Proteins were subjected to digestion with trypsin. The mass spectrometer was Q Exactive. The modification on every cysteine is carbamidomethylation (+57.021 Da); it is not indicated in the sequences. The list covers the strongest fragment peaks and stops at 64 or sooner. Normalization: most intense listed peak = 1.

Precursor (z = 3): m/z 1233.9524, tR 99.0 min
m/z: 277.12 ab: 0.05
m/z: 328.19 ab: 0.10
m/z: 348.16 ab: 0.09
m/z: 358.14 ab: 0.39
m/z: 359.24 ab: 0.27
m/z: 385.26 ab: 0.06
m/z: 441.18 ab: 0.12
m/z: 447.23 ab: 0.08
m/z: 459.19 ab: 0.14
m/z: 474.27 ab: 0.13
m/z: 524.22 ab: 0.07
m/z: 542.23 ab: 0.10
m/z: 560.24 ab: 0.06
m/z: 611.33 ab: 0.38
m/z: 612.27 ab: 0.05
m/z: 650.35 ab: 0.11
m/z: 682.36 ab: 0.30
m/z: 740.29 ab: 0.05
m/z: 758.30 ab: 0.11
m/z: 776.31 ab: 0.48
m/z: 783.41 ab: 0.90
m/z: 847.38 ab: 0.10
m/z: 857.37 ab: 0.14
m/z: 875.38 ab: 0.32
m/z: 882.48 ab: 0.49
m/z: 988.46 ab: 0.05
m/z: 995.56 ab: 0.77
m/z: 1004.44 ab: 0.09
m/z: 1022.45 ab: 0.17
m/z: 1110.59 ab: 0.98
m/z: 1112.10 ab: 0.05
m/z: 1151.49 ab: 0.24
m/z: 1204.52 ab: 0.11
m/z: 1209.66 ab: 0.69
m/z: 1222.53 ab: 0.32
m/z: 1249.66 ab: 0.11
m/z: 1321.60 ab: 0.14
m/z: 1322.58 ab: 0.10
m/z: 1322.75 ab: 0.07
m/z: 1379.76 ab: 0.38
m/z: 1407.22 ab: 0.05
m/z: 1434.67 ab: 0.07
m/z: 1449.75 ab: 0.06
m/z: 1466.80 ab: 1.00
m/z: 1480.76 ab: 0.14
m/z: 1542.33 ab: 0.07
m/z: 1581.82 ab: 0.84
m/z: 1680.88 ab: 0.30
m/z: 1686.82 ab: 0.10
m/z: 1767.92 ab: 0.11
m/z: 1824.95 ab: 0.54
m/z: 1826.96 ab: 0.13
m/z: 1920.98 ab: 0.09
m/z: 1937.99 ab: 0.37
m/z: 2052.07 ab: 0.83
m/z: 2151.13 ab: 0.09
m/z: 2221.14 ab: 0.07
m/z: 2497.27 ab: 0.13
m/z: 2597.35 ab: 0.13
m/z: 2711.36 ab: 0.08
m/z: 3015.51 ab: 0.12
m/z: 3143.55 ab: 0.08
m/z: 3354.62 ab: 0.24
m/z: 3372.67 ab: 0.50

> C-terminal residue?
R, arginine.

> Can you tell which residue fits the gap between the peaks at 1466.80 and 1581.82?
The peaks are 115.02 apart, matching aspartate (D) with residue mass 115.03.

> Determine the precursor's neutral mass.
3698.835 Da. Working: subtract the proton mass 1.00728 from the m/z, then multiply by 3.

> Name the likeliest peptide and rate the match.
DVIPMETTTDVFEAVINGSVDSGIVDLVTAHDAIR
Estimated confidence: 99%

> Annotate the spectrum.
ion	m/z
y3	359.24
y4	474.27
y5	611.33
y6	682.36
y7	783.41
y8	882.48
y9	995.56
y10	1110.59
y11	1209.66
y12	1322.75
y13	1379.76
y14	1466.80
y15	1581.82
y16	1680.88
y17	1767.92
y18	1824.95
y20	2052.07
y21	2151.13
y24++	1249.66
y25	2597.35
y27++	1407.22
y29	3015.51
y32	3372.67
b3	328.19
b9	988.46
y19-H2O	1920.98
int FE	277.12
int FEA	348.16
int PME	358.14
int VFEA	447.23
int PMET	459.19
int PMETT	560.24

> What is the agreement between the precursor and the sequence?
The calculated m/z equals 1233.9523; accordingly, the error equals +0.1 ppm.